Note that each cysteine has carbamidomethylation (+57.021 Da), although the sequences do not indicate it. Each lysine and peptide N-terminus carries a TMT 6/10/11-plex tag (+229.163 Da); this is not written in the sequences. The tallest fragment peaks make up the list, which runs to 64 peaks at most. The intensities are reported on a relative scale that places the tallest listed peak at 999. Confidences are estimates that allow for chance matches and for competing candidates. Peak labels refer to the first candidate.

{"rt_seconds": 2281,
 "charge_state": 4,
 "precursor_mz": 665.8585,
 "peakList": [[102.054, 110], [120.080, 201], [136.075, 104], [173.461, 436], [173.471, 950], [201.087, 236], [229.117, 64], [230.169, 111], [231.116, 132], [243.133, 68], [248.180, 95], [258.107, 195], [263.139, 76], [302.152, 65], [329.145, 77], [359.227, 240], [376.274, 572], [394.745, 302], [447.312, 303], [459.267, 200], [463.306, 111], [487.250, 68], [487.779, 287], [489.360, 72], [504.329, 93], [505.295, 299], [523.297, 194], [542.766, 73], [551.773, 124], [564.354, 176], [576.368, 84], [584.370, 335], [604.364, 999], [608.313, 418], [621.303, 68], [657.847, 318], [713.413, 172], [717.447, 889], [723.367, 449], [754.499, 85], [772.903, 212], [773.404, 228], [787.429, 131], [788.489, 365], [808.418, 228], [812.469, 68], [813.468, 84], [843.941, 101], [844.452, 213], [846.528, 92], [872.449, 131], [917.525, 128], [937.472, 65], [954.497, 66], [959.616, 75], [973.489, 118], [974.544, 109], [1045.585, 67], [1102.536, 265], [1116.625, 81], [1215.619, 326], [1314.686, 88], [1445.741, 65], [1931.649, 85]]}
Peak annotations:
m/z 376.274: y(1)
m/z 447.312: y(2)
m/z 584.370: y(3)
m/z 713.413: y(4)
m/z 844.452: y(5)
m/z 973.489: y(6)
m/z 487.250: y(6)^2
m/z 1102.536: y(7)
m/z 551.773: y(7)^2
m/z 1215.619: y(8)
m/z 608.313: y(8)^2
m/z 1314.686: y(9)
m/z 657.847: y(9)^2
m/z 1445.741: y(10)
m/z 723.367: y(10)^2
m/z 772.903: y(11)^2
m/z 808.418: y(12)^2
m/z 843.941: y(13)^2
m/z 872.449: y(14)^2
m/z 505.295: b(3)
m/z 604.364: b(4)
m/z 717.447: b(5)
m/z 788.489: b(6)
m/z 917.525: b(7)
m/z 974.544: b(8)
m/z 1045.585: b(9)
m/z 1116.625: b(10)
m/z 542.766: y(7)-H2O^2
m/z 576.368: a(4)
m/z 201.087: internal-AE
m/z 231.116: internal-VM
m/z 243.133: internal-LE
m/z 258.107: internal-AEG
m/z 302.152: internal-AVM
m/z 329.145: internal-AEGA
m/z 102.054: imm E
m/z 120.080: imm F
m/z 230.169: intact tag
m/z 773.404: y(11)^2 isotope
Leading candidate: AGFVIAEGAAVMVLEEMEHAK [near certain]
Chemical formula: C113[13C]8H196N26[15N]2O34S2
Calculated monoisotopic mass: 2659.4119 Da
Precursor error: -2.6 ppm
Bond coverage: 18 of 20
Source protein: 3-oxoacyl-[acyl-carrier-protein] synthase (CTHT_0025110, G0S5Q6)
Residues: 250-270
Organism: Chaetomium thermophilum

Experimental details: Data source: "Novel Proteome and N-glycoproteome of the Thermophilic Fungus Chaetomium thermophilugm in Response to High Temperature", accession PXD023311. The sample was taken from Thermochaetoides thermophila. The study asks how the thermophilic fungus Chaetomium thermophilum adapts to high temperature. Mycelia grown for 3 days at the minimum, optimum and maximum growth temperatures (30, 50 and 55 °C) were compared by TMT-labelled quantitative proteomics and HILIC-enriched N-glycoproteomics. Experimental condition: strain: CGMCC 3.17990; material: mycelium; medium: CCM medium; time: 3 days growth; temperature: 30, 50 and 55 °C mixed in one TMT set; fraction: 2. For digestion, trypsin was used. These are HCD spectra acquired on Q Exactive Plus.